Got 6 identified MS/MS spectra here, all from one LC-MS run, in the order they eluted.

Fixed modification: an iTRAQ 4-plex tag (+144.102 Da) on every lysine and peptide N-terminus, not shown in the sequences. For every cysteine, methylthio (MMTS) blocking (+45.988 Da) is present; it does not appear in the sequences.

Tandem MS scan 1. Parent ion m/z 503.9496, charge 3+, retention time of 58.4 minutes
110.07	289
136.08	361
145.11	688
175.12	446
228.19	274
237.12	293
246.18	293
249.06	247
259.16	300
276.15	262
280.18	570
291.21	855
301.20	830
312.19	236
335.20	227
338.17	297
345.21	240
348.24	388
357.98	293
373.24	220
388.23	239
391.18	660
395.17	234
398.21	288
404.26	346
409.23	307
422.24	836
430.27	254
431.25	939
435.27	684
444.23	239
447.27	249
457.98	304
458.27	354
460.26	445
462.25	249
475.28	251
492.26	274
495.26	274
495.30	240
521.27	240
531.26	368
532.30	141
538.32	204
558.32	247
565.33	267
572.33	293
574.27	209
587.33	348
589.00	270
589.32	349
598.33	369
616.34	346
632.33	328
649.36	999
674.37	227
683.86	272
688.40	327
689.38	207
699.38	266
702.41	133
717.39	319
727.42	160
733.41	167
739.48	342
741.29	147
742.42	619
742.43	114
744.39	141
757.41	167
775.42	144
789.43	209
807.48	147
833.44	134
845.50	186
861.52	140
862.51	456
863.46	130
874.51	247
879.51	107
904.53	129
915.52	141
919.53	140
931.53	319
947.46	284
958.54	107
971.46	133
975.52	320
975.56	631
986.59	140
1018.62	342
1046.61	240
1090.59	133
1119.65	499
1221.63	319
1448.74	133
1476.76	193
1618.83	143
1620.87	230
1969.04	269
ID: MDTPKPLTYR (confident)
Formula: C62[13C]6H112N16[15N]2O18S; Matched intensity: 22%; Measured neutral mass: 1508.827 Da
Assigned peaks:
136.08,immonium Y
145.11,whole tag
175.12,y1
276.15,b1
391.18,b2
422.24,b5-H2O++
431.25,b5++
632.33,y5-NH3
649.36,y5
904.53,y6-NH3
958.54,b6
1018.62,y7
1119.65,y8

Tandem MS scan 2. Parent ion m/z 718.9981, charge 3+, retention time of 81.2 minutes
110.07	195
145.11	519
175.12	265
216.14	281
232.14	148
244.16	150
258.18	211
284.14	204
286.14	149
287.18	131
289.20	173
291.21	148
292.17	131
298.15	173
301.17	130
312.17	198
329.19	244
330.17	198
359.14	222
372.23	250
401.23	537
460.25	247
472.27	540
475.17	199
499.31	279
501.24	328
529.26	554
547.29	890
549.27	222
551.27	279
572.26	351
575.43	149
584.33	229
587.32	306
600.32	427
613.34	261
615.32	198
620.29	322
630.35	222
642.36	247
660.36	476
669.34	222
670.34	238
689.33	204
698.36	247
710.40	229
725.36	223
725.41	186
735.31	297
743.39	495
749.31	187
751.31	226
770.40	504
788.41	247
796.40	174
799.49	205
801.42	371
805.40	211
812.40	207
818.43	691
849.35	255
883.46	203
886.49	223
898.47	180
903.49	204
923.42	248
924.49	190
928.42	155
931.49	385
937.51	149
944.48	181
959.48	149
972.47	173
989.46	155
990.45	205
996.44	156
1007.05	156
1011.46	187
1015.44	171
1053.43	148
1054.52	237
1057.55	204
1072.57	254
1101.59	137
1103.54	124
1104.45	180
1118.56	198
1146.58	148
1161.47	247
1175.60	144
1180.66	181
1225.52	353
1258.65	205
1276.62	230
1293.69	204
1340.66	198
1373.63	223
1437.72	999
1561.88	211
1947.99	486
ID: VSESLTGIGNGM(ox)NDAGDAMR (fairly confident)
Formula: C82[13C]3H143N26[15N]O34S2; Matched intensity: 17%; Measured neutral mass: 2153.972 Da
Assigned peaks:
145.11,whole tag
175.12,y1
460.25,b3
547.29,b4
620.29,y6
642.36,b5-H2O
660.36,b5
735.31,y7
818.43,b7
849.35,y8
1053.43,y10

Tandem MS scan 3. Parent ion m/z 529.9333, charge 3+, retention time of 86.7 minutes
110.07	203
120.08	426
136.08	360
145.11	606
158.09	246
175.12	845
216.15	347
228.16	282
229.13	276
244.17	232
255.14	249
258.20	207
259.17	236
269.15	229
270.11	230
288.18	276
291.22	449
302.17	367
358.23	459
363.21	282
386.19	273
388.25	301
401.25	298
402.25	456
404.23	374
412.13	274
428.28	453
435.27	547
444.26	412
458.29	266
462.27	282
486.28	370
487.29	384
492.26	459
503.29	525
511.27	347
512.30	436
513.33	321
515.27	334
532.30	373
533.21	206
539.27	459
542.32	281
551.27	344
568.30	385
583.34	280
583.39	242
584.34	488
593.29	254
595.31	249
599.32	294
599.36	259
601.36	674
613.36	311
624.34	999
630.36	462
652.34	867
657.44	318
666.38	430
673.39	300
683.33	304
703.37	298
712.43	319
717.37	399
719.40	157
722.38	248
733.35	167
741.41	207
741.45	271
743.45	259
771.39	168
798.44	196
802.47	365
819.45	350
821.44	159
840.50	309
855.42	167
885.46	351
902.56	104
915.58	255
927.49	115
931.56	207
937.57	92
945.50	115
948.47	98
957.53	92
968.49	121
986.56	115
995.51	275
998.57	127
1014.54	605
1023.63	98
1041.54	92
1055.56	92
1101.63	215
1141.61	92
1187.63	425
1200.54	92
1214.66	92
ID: LSM(ox)PNPAWEGVAR (fairly confident)
Formula: C67[13C]3H110N19[15N]O20S; Matched intensity: 14%; Measured neutral mass: 1586.778 Da
Assigned peaks:
145.11,whole tag
175.12,y1
229.13,y2-NH3
258.20,b1
386.19,y7-NH3++
402.25,y4
492.26,b3
703.37,b5
717.37,y6
771.39,y7-NH3
885.46,y8

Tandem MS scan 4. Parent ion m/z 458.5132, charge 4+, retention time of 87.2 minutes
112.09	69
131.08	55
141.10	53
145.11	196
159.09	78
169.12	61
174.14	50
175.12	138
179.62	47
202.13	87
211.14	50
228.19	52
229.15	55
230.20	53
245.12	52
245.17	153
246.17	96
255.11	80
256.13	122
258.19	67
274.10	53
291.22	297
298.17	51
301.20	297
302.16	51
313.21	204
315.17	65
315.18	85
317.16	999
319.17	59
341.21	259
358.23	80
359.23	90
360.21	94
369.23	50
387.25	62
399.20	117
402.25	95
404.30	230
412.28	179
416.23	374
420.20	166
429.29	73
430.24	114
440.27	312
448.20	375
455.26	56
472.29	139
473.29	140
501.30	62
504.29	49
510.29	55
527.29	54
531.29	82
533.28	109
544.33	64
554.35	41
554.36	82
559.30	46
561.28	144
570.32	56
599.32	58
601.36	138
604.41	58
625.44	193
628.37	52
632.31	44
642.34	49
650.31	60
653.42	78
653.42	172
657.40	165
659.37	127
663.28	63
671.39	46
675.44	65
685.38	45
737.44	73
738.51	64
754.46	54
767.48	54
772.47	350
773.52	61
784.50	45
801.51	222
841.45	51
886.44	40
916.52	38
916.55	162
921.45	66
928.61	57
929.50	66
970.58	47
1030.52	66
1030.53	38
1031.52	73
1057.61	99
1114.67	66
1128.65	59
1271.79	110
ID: GRVPVLCDLKPSGR (confident)
Formula: C73[13C]6H139N23[15N]2O20S2; Matched intensity: 22%; Measured neutral mass: 1830.024 Da
Assigned peaks:
174.14,a1
175.12,y1
179.62,b2++
202.13,b1
319.17,y3
341.21,b2-NH3
358.23,b2
399.20,y4-NH3
416.23,y4
440.27,b3-NH3
533.28,y8++
554.35,b4
650.31,internal-CDLK
653.42,b5
671.39,y5-NH3
801.51,y6
916.55,y7
1030.53,b8

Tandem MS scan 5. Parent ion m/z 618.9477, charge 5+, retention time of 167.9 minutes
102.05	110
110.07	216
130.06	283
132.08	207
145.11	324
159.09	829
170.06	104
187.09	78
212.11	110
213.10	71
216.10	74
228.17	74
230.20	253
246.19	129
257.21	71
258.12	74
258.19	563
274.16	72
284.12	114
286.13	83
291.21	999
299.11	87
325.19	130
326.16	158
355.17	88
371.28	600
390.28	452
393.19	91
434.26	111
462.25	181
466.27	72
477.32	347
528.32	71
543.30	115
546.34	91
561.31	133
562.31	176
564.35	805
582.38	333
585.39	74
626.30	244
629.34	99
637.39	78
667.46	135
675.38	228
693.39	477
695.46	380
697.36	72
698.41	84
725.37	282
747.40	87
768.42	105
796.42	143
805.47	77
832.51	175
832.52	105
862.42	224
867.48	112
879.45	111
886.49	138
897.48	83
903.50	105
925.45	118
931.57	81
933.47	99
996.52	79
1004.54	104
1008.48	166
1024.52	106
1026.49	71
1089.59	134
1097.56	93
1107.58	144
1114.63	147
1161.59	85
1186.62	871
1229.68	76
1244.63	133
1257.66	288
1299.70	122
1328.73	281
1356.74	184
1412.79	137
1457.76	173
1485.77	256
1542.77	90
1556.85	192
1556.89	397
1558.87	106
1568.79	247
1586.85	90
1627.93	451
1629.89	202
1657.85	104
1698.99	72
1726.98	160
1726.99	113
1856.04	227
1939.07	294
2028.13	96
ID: LIPNLHVWRPADAVETAIAWESSVK (confident)
Formula: C137[13C]6H224N36[15N]2O38; Matched intensity: 52%; Measured neutral mass: 3089.702 Da
Assigned peaks:
102.05,immonium E
110.07,immonium H
145.11,whole tag
159.09,immonium W
212.11,internal-PN
230.20,a1
258.19,b1
274.16,y4-NH3++
284.12,internal-PAD
291.21,y1
325.19,internal-IPN
371.28,b2
390.28,y2
477.32,y3
546.34,y4-H2O
561.31,internal-PNLHV
564.35,y4
582.38,b4
637.39,b9++
667.46,a5
675.38,y5-H2O
693.39,y5
695.46,b5
747.40,internal-PNLHVW
805.47,b13-H2O++
832.51,b6
931.57,b7
933.47,y7-NH3
1556.89,b12
1627.93,b13
1698.99,a14
1726.98,b14
1856.04,b15
1939.07,b16-H2O
2028.13,b17

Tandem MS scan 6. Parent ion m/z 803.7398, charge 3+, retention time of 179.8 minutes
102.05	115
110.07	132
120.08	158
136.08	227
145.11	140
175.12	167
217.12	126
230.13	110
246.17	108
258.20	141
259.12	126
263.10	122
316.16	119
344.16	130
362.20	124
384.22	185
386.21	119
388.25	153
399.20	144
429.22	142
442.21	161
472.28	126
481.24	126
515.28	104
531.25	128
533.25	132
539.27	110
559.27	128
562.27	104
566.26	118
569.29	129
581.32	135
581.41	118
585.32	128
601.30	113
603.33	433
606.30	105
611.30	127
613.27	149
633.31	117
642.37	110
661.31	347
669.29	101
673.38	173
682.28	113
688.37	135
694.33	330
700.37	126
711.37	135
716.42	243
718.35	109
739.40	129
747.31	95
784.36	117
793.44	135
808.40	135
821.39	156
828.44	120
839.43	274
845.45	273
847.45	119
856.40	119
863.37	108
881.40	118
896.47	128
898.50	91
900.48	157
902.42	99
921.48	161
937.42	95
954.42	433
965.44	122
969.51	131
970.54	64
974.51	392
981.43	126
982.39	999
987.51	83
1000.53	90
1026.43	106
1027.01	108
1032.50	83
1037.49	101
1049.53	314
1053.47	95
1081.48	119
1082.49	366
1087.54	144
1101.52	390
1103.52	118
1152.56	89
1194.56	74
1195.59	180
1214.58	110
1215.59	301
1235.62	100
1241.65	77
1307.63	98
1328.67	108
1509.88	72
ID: VVEMLEEISSVQQVGAYLDR (fairly confident)
Formula: C102[13C]3H173N26[15N]O35S; Matched intensity: 19%; Measured neutral mass: 2408.198 Da
Assigned peaks:
102.05,immonium E
136.08,immonium Y
145.11,whole tag
175.12,y1
386.21,y3-NH3
472.28,b3
585.32,b4-H2O
603.33,b4
716.42,b5
845.45,b6
921.48,y8
974.51,b7
1032.50,y9-NH3
1049.53,y9
1235.62,y11

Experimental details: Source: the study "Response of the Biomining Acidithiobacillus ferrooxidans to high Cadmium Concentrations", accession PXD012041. Source species: Acidithiobacillus ferrooxidans ATCC 53993. The study asks how the biomining acidophile Acidithiobacillus ferrooxidans ATCC 53993 copes with high cadmium concentrations. Cells grown without cadmium, cells adapted to 100 mM CdSO4 and cells given a 60 min shock in 75 mM CdSO4 were compared by iTRAQ 4-plex quantitative proteomics. The three labelled samples were pooled into one mix, which was injected three times as technical replicates. Sample details: strain: ATCC 53993; material: cells; itraq mix: control (114), adapted to 100 mM CdSO4 (115), 60 min shock in 75 mM CdSO4 (116). Digestion: trypsin. Instrument for these spectra: TripleTOF 5600.